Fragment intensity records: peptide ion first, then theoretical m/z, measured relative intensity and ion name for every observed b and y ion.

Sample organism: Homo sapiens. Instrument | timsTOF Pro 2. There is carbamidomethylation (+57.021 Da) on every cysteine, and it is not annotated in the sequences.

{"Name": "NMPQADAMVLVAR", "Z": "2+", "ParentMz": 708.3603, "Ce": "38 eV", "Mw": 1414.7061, "peak_mz": [343.143,345.224,458.309,557.377,688.417,759.455,874.482,945.519,1073.577,1170.630], "relInt": [66,91,57,27,23,59,25,80,50,100], "label": ["b3","y3","y4","y5","y6","y7","y8","y9","y10","y11"]}

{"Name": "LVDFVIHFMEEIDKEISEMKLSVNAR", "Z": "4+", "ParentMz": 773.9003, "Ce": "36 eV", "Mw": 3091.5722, "peak_mz": [328.187,394.243,459.267,475.255,524.284,546.299,567.800,659.383,688.864,787.478,794.889,810.425,996.009,1061.530,1134.594,1135.064,1203.593,1247.678], "relInt": [70,41,66,13,50,43,50,57,62,34,16,74,100,71,45,14,46,13], "label": ["b3","y7^2+","y4","b4","y9^2+","y5","y10^2+","y6","y12^2+","y7","b13^2+","y14^2+","y17^2+","y18^2+","y10","y19^2+","y20^2+","y11"]}

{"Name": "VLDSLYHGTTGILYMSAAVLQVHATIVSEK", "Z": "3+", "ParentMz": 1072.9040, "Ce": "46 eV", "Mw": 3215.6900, "peak_mz": [363.187,415.219,462.256,492.280,612.851,629.327,662.385,697.904,733.422,747.425,828.425,876.437,884.484,986.494,1037.074,1166.633,1224.695,1263.673,1370.731,1401.747,1427.762,1535.800], "relInt": [82,71,94,30,56,44,32,74,100,53,15,41,58,77,39,77,64,17,17,15,45,42], "label": ["y3","b4","y4","y9^2+","y11^2+","b12^2+","y12^2+","y13^2+","y14^2+","y7","b7","b16^2+","y8","b9","y19^2+","y22^2+","y11","y24^2+","b13","y26^2+","b27^2+","b29^2+"]}

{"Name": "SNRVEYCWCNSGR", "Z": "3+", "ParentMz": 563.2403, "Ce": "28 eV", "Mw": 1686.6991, "peak_mz": [232.140,297.127,319.172,358.183,375.182,390.166,433.215,455.198,457.252,470.182,548.237,586.294,593.246,628.253,749.358,779.325,909.388,939.356,1095.468,1102.419], "relInt": [18,59,22,53,19,35,72,35,17,8,20,65,100,21,28,65,37,7,9,26], "label": ["y2","y5^2+","y3","b3","b6^2+","y6^2+","y4","b7^2+","b4","y7^2+","b8^2+","b5","y5","b9^2+","b6","y6","b7","y7","b8","y8"]}

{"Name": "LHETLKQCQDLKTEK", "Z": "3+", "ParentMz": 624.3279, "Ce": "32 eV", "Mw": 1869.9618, "peak_mz": [251.150,276.155,377.203,380.193,481.241,505.298,511.253,575.282,594.325,618.382,627.301,639.330,695.872,722.420,733.409,746.395,747.890,798.414,810.917,861.468,862.935,879.446,1021.498,1138.567,1149.557,1277.652,1366.678], "relInt": [100,24,24,94,50,23,49,59,28,59,46,41,28,42,65,83,41,10,10,21,43,10,22,10,38,11,21], "label": ["b2","y2","y3","b3","b4","y4","y8^2+","y9^2+","b5","y5","b10^2+","y10^2+","y11^2+","b6","y6","y12^2+","b12^2+","b13^2+","y13^2+","y7","b14^2+","y14^2+","y8","b9","y9","y10","b11"]}

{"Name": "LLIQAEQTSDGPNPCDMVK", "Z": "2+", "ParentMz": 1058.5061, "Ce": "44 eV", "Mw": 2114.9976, "peak_mz": [227.175,340.259,377.222,468.318,492.249,539.355,652.279,668.398,749.332,796.456,897.504,960.428,984.536,1017.449,1099.563,1132.476,1156.584,1219.508,1320.556,1367.680,1448.615,1464.733,1577.657,1624.764,1648.694], "relInt": [100,68,75,85,50,61,14,62,82,40,29,67,14,57,69,53,67,14,46,14,15,14,75,51,15], "label": ["b2","b3","y3","b4","y4","b5","y5","b6","y6","b7","b8","y8","b9","y9","b10","y10","b11","y11","y12","b13","y13","b14","y14","b15","y15"]}

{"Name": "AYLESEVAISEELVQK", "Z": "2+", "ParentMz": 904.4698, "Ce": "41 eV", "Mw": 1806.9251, "peak_mz": [235.108,275.171,348.192,374.240,477.234,487.324,564.266,616.366,693.309,745.409,792.377,832.441,863.415,945.525,976.499,1016.562,1063.531,1115.631,1244.673,1331.705,1460.748,1533.768,1573.832], "relInt": [62,44,100,24,56,63,27,27,73,40,27,73,24,58,42,70,27,60,51,94,56,29,27], "label": ["b2","y2","b3","y3","b4","y4","b5","y5","b6","y6","b7","y7","b8","y8","b9","y9","b10","y10","y11","y12","y13","b14","y14"]}

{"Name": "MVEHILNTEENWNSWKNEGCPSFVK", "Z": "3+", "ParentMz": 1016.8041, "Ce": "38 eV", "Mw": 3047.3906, "peak_mz": [497.218,583.287,610.302,723.386,794.387,837.429,1037.472,1106.492,1220.055,1276.597], "relInt": [52,40,100,92,20,64,22,58,98,44], "label": ["b4","y10^2+","b5","b6","y7","b7","y9","y18^2+","y20^2+","y21^2+"]}

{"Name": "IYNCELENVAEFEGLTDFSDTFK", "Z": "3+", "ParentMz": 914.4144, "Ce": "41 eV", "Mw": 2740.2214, "peak_mz": [277.155,294.181,299.148,395.229,510.256,551.228,597.288,630.293,680.271,703.827,744.356,768.349,793.355,859.383,922.398,960.431,1036.440,1073.515,1130.536,1135.509,1206.546,1259.579,1335.589,1406.647,1535.690,1606.727], "relInt": [53,73,20,22,20,61,84,49,63,63,61,22,43,20,100,80,49,20,43,43,65,51,45,49,92,20], "label": ["b2","y2","y5^2+","y3","y4","b4","y5","y11^2+","b5","y12^2+","y6","y13^2+","b6","y7","b7","y8","b8","y9","y10","b9","b10","y11","b11","y12","y13","y14"]}

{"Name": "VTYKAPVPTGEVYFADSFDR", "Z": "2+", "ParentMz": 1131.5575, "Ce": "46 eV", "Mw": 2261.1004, "peak_mz": [492.282,524.246,563.319,660.372,759.440,1020.442,1305.575,1503.675,1699.796], "relInt": [15,100,97,35,55,35,17,17,18], "label": ["b4","y4","b5","b6","b7","y8","y11","y13","y15"]}

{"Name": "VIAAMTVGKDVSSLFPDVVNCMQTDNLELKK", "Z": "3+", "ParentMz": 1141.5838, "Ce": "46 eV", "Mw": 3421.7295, "peak_mz": [213.160,486.274,686.391,986.534,1026.000,1172.634,1276.622,1372.750,1418.715,1519.819], "relInt": [100,34,16,14,38,16,38,29,66,29], "label": ["b2","b5","b7","b10","y17^2+","b12","y22^2+","b14","y25^2+","b15"]}